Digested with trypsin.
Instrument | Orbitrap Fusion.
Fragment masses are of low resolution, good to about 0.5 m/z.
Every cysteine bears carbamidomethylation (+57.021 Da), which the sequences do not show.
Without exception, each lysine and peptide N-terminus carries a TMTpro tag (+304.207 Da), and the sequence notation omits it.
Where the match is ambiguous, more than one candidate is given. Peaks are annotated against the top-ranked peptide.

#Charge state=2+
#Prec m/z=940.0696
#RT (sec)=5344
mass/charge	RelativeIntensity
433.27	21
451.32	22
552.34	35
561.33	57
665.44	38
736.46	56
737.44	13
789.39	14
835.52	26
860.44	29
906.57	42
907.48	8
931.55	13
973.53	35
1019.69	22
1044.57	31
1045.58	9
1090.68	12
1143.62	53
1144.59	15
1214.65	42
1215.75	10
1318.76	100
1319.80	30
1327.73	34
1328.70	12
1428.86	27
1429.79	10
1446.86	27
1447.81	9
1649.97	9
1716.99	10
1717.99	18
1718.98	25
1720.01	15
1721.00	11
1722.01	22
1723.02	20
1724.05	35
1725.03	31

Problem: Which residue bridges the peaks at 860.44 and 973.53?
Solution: Gap 113.09: leucine or isoleucine (L/I), residue mass 113.08.

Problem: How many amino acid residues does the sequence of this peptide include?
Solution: Length: 12 residues.

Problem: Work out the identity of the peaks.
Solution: 451.32 y1, 552.34 y2, 665.44 y3, 736.46 y4, 835.52 y5, 906.57 y6, 1019.69 y7, 1090.68 y8, 1318.76 y10, 1446.86 y11, 433.27 b1, 561.33 b2, 789.39 b4, 860.44 b5, 973.53 b6, 1044.57 b7, 1143.62 b8, 1214.65 b9, 1327.73 b10, 1428.86 b11 or y11-H2O, 737.44 y4 iso1, 907.48 y6 iso1, 1045.58 b7 iso1, 1144.59 b8 iso1, 1215.75 b9 iso1, 1319.80 y10 iso1, 1328.70 b10 iso1, 1447.81 y11 iso1

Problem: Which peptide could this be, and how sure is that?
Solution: QQPMALAVALTK
Assignment confidence: high, 99%

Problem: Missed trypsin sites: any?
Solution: None.

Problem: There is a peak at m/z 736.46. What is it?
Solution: That peak, m/z 736.46, is y4: the last 4 residues (ALTK), charge 1+.